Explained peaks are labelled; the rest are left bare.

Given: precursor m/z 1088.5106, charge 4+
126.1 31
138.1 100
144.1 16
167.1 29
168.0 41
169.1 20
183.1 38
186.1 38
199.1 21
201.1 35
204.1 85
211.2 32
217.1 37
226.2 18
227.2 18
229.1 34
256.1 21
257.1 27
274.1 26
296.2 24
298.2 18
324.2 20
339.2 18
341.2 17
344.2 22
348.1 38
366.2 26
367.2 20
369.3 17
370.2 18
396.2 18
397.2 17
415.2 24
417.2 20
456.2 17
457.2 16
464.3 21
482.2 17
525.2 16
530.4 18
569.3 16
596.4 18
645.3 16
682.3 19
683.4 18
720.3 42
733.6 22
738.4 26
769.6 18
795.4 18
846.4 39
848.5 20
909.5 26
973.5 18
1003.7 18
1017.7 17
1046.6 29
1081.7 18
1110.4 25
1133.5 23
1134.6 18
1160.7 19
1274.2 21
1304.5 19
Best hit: no peptide assigned
Precursor neutral mass: 4350.013 Da

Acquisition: Source species: Mus musculus. Analysis was carried out on Orbitrap Fusion Lumos. Fragment m/z values are accurate only to about 0.5.